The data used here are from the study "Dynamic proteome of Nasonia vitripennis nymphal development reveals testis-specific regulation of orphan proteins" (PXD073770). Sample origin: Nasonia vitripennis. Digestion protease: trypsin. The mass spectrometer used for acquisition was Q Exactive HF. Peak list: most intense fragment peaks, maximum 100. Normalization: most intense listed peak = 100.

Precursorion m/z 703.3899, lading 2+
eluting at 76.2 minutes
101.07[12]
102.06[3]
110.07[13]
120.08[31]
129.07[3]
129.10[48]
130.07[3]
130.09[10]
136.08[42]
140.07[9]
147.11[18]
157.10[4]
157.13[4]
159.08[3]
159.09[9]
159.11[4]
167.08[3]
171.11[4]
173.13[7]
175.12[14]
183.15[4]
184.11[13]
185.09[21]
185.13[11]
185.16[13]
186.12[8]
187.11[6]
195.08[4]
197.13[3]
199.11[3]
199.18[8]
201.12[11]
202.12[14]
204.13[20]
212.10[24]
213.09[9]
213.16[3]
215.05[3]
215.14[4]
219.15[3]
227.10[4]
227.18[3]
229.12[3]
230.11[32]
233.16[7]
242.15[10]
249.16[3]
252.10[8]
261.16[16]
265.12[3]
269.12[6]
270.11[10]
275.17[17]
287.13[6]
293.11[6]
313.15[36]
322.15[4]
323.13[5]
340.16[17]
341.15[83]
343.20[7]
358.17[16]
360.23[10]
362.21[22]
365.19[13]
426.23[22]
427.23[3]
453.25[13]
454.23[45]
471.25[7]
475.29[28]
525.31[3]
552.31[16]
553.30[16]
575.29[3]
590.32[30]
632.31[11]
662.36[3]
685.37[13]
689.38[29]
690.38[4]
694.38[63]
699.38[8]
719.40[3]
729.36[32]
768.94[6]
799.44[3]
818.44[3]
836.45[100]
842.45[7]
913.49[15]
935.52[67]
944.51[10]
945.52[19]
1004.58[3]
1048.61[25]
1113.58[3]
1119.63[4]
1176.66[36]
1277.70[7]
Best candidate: QTGALVFVDLSAGK
Certainty: almost certain, 99%
Competing matches: n/a
Calculated monoisotopic mass: 1404.7613 Da
Error: +2.8 ppm
Cleavages seen: 13 of 13
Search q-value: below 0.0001
Stretches of unproven order: none
Fragment assignments: a(1)+ (101.07); immonium F (120.08); internal-GA (129.07); y(1)-H2O+ (129.10); y(1)-NH3+ (130.09); y(1)+ (147.11); internal-AL-CO (157.13); internal-TG (159.08); internal-LS-CO (173.13); internal-AL (185.13); internal-LV-CO (185.16); y(2)-H2O+ (186.12); y(2)-NH3+ (187.11); internal-LS (201.12); a(2)+ (202.12); y(2)+ (204.13); b(2)-H2O+ (212.10); b(2)-NH3+ (213.09); internal-LV (213.16); internal-DL (229.12); b(2)+ (230.11); internal-GAL (242.15); b(3)-H2O+ (269.12); b(3)-NH3+ (270.11); y(3)+ (275.17); b(3)+ (287.13); b(4)-H2O+ (340.16); b(4)-NH3+ (341.15); internal-TGAL (343.20); b(4)+ (358.17); internal-LVF (360.23); y(4)+ (362.21); b(5)-H2O+ (453.25); b(5)-NH3+ (454.23); b(5)+ (471.25); y(5)+ (475.29); b(6)-H2O+ (552.31); b(6)-NH3+ (553.30); y(6)+ (590.32); y(7)+ (689.38); prec-H2O++ (694.38); b(7)-H2O+ (699.38); b(8)-NH3+ (799.44); y(8)-H2O+ (818.44); y(8)+ (836.45); b(9)-H2O+ (913.49); y(9)+ (935.52); y(10)+ (1048.61); y(11)+ (1119.63); y(12)+ (1176.66); y(13)+ (1277.70)